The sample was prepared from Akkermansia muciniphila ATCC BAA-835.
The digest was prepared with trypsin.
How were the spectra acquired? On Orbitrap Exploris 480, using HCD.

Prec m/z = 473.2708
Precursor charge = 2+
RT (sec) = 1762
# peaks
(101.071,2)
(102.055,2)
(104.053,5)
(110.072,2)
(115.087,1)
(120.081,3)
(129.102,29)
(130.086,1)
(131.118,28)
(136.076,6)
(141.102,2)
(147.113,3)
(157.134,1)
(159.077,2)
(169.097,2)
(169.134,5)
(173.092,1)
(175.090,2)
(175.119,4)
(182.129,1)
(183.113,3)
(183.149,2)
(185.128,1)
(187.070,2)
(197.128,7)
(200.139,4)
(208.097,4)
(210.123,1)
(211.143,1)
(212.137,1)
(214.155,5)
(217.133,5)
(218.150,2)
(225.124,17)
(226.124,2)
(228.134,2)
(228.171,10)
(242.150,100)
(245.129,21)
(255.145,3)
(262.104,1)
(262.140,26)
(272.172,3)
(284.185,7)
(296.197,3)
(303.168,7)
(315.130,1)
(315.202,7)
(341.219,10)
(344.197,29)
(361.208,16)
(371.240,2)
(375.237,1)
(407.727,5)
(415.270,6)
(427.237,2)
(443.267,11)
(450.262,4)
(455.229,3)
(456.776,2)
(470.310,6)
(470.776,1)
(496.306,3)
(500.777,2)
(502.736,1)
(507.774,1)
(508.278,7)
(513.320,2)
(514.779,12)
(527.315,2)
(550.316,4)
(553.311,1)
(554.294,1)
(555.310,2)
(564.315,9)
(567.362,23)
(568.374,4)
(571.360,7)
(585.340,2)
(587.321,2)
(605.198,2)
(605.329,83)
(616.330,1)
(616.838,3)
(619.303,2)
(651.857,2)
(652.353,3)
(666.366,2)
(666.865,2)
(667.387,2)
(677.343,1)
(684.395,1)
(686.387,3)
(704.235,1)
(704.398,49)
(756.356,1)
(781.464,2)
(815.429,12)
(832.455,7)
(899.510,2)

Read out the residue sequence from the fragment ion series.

Since the precursor at m/z 473.2708 has charge 2+, its neutral mass is 944.527 Da.

y series, C-terminal residue first, counted from water plus a proton (19.018):
y2 262.140: +243.122 = a gap, perhaps D + K, or R + S
y3 361.208: +99.068 = V
y4 508.278: +147.070 = F
y5 605.329: +97.051 = P
y6 704.398: +99.069 = V
y7 832.455: +128.057 = Q
MH+ - last y ion: 113.08 = L/I

b series (read from the N-terminus; start 1.007, a proton):
b2 242.150: +241.143 = a gap, perhaps L/I + Q
b3 341.219: +99.069 = V
b5 585.340: +244.121 = a gap, perhaps F + P, or L/I + M
Between the last b ion and the whole peptide (MH+ - H2O): 342.18 = a gap, perhaps R + W

These singly charged ions give only part of the sequence: LQVPFV<243.122>. L stands for leucine or isoleucine, which have the same mass.

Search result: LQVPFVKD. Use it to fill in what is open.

Gap 243.122 -> KD (243.122)
Its calculated mass is 944.533 Da, and the precursor gives 944.527.

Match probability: 90%
Matched peaks: 242.150 b(2), 605.329 y(5), 704.398 y(6), 344.197 internal VPF, 262.140 y(2), 245.129 internal PF, 225.124 b(2)-NH3, 361.208 y(3), 815.429 y(7)-NH3, 443.267 internal VPFV, 228.171 internal VK, 341.219 b(3), 303.168 y(5)^2, 197.128 internal VP, 832.455 y(7), 508.278 y(4), 407.727 y(7)-H2O^2, 214.155 a(2), 217.133 internal PF-CO, 169.134 internal VP-CO, 200.139 internal QV-CO, 686.387 y(6)-H2O, 120.081 imm. F, 228.134 internal QV, 585.340 b(5), 587.321 y(5)-H2O, 101.071 imm. Q, 667.387 b(6)-NH3, 375.237 internal FVK
Likely interfering peptide: KFRIPAADEVPVPVVPR/4 at m/z 473.28, with 175.119 y(1), 272.172 y(2), 371.240 y(3), 470.310 y(4), 567.362 y(5), 899.510 b(8)